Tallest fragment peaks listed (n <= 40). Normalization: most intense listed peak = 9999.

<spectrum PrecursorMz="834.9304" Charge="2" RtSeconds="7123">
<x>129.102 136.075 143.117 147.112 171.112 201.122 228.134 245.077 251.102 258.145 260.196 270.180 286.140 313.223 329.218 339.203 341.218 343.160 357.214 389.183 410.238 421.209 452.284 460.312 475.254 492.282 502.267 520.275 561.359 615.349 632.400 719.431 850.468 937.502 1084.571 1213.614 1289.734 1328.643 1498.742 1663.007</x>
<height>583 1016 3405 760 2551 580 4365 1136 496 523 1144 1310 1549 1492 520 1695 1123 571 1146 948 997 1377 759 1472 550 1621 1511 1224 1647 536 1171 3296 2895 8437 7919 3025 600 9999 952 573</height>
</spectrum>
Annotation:
mz,ion
147.112,y1
260.196,y2
460.312,y4
561.359,y5
632.400,y6
719.431,y7
850.468,y8
937.502,y9
1084.571,y10
1213.614,y11
1328.643,y12
1498.742,y14
171.112,b2
228.134,b3
341.218,b4
129.102,y1-H2O
143.117,a2
313.223,a4
201.122,int SI
245.077,int DE
286.140,int GLD
Assignment: GLGLDEFSMSATSILK
Match probability: 0.99
Lower-ranked matches: nothing close
Theoretical neutral mass: 1667.8440 Da
Error: +1.3 ppm
Intensity explained: 77%
Bond coverage: 13 of 15
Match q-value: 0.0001
Observed mass: 1667.846 Da
Specificity: one end was not made by the enzyme
Order not shown by the fragments: G1-L2, S13-I14

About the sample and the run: The sample comes from Staphylococcus aureus. The enzyme used for digestion was trypsin. Acquisition was done on Orbitrap Fusion Lumos.